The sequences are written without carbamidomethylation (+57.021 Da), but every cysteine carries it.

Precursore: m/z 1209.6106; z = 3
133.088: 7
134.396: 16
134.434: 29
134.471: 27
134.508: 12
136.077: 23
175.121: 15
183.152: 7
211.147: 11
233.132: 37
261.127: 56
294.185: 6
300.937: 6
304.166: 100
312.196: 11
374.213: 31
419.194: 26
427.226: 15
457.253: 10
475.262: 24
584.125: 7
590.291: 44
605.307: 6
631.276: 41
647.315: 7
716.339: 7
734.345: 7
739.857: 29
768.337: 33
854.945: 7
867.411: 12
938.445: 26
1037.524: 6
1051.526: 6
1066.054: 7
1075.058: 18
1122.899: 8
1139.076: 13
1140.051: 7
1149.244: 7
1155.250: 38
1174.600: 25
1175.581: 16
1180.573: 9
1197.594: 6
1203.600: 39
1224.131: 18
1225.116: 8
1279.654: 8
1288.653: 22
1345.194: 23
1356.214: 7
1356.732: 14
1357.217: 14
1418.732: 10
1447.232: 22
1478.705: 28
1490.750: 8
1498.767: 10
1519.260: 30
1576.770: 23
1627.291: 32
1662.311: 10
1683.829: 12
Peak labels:
* 136.077 = Y immonium
* 175.121 = y1
* 183.152 = PL-CO internal
* 211.147 = PL internal
* 233.132 = a2
* 261.127 = b2
* 294.185 = PLT-H2O internal
* 304.166 = y2
* 312.196 = PLT internal
* 374.213 = b3
* 419.194 = y3
* 427.226 = PLTD internal
* 457.253 = b4-H2O
* 475.262 = b4
* 590.291 = b5
* 605.307 = y11^2+
* 631.276 = y5
* 647.315 = b6
* 716.339 = b7-H2O
* 734.345 = b7
* 739.857 = y14^2+
* 768.337 = y6
* 854.945 = b16^2+
* 867.411 = y7
* 938.445 = y8
* 1037.524 = y9
* 1051.526 = b10
* 1066.054 = b20-H2O^2+
* 1075.058 = b20^2+
* 1122.899 = y32^3+
* 1139.076 = y21^2+
* 1155.250 = y33^3+
* 1174.600 = y22^2+
* 1180.573 = b11
* 1203.600 = precursor-H2O^3+
* 1224.131 = y23^2+
* 1288.653 = y24^2+
* 1345.194 = b26^2+
* 1418.732 = y26^2+
* 1447.232 = y27^2+
* 1478.705 = y14
* 1490.750 = y28^2+
* 1498.767 = b29^2+
* 1519.260 = y29^2+
* 1576.770 = y30^2+
* 1627.291 = y31^2+
Rank 1: YPLTDGSGFLEVATTRPETIPGDTAVAVHPDDER
Posterior probability: 0.99
Mods: none; Molecular formula: C158H244N42O56; Monoisotopic mass: 3625.7536 Da; Error: +15.5 ppm; Intensity explained: 82%; From protein: Valine--tRNA ligase (valS, A0A291C1F8); Protein positions: 208-241; Precursor neutral mass: 3625.810 Da; Order taken from the database: F9-L10, T14-R16, P17-I20, P21-D23, T24-A25, P30-D31

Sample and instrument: The sample: material: bacterial cells; medium: meat simulation medium; time: exponential growth phase. The enzyme used for digestion was trypsin. MS/MS on Q Exactive HF-X, fragmentation by HCD.